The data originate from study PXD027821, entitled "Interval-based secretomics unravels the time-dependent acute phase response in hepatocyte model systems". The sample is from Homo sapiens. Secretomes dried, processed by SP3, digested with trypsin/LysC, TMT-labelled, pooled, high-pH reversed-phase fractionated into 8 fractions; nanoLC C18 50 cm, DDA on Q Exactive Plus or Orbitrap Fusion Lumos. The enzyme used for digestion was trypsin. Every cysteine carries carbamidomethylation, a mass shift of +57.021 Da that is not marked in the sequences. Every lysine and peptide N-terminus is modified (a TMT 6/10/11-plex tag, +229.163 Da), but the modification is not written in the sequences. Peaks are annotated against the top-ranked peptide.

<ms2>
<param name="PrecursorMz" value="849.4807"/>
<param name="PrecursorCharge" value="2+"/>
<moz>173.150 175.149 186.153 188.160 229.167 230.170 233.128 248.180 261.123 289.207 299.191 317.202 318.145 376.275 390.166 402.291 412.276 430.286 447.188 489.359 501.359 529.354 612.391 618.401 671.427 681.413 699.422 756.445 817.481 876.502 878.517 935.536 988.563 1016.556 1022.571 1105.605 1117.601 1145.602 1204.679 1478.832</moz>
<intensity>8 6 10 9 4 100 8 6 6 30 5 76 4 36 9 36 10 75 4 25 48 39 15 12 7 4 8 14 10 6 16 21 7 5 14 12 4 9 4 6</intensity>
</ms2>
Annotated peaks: whole tag = 230.170, PY-CO internal = 233.128, PY internal = 261.123, a1 = 289.207, b1 = 317.202, GPY internal = 318.145, y1 = 376.275, PYE internal = 390.166, a2 = 402.291, b2-H2O = 412.276, b2 = 430.286, GPYE internal = 447.188, y2 = 489.359, a3 = 501.359, b3 = 529.354, b4-CH4SO = 612.391, y3 = 618.401, b5-CH4SO = 699.422, b6-CH4SO = 756.445, p-CH4SO²⁺ = 817.481, y5 = 878.517, y6 = 935.536, b8-CH4SO = 1016.556, y7 = 1022.571, y8-CH4SO = 1105.605, b9-CH4SO = 1145.602, y9-CH4SO = 1204.679
Potential peptides:
* SLVM(+15.99)SGPYELK: very strong, 99%
Elemental formula: C71[13C]8H130N14[15N]2O22S
Calculated mass: 1696.9475 Da
Mass error: -0.4 ppm
Cleavages seen: 9 of 10
Organism: Homo sapiens
Stretches of unproven order: P7-Y8